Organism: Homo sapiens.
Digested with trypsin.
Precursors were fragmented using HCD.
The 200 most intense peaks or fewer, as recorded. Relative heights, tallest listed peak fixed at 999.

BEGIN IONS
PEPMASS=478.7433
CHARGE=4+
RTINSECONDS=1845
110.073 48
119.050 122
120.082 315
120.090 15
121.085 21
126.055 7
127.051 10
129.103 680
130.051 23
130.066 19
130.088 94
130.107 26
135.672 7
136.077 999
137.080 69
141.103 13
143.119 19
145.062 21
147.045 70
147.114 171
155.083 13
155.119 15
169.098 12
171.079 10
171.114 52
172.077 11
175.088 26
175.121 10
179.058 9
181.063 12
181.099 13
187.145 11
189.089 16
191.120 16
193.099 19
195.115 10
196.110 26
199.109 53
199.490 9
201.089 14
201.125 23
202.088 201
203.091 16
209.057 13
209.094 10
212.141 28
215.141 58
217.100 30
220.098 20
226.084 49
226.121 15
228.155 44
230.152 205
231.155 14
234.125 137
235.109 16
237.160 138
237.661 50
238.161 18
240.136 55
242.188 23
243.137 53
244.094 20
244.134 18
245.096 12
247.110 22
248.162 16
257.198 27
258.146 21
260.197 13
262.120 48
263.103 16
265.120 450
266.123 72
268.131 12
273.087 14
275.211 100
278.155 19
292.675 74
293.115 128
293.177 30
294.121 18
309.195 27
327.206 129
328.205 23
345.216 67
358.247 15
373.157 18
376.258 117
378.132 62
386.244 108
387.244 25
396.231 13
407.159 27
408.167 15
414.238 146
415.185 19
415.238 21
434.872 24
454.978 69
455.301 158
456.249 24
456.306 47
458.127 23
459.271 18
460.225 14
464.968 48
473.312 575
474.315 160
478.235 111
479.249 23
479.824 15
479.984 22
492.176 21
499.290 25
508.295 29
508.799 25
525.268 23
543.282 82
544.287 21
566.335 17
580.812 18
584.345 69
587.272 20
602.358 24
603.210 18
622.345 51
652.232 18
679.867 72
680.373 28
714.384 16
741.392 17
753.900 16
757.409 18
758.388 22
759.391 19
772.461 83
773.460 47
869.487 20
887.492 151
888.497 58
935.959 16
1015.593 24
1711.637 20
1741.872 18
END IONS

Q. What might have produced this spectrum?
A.
#1 YENFDDIKN(+0.98)GLEPTKK	0.99

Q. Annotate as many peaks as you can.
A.
147.11 → y1
275.21 → y2
376.26 → y3
473.31 → y4
237.16 → y4 2+
602.36 → y5
772.46 → y7
887.49 → y8
1015.59 → y9
508.30 → y9 2+
679.87 → y12 2+
293.12 → b2
407.16 → b3
129.10 → y1-H2O
130.09 → y1-NH3
257.20 → y2-H2O
358.25 → y3-H2O
455.30 → y4-H2O
228.16 → y4-H2O 2+
584.35 → y5-H2O
292.68 → y5-H2O 2+
869.49 → y8-H2O
499.29 → y9-H2O 2+
652.23 → b5-NH3
265.12 → a2
143.12 → int. GL-CO
171.11 → int. GL
181.10 → int. PT-H2O
199.11 → int. PT
212.14 → int. TK-H2O
215.14 → int. LE-CO
226.08 → int. EN-H2O
230.15 → int. TK
234.13 → int. NF-CO
235.11 → int. FD-CO
242.19 → int. IK
243.14 → int. LE
244.09 → int. EN
262.12 → int. NF
263.10 → int. FD
309.20 → int. PTK-H2O
327.21 → int. PTK
378.13 → int. FDD
414.24 → int. IKN(+0.98)G
415.19 → int. N(+0.98)GLE
456.25 → int. EPTK
492.18 → int. NFDD
120.08 → Imm-F
136.08 → Imm-Y
121.09 → Imm-F isotope
137.08 → Imm-Y isotope
231.16 → int. TK isotope
237.66 → y4 2+ isotope
238.16 → y4 2+ 2nd isotope
266.12 → a2 isotope
293.18 → y5-H2O 2+ isotope
294.12 → b2 isotope
328.21 → int. PTK isotope
415.24 → int. IKN(+0.98)G isotope
456.31 → y4-H2O isotope
474.32 → y4 isotope
508.80 → y9 2+ isotope
680.37 → y12 2+ isotope
773.46 → y7 isotope
888.50 → y8 isotope

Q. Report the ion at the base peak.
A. The signal at m/z 136.077 corresponds to Imm-Y, namely the immonium ion of tyrosine.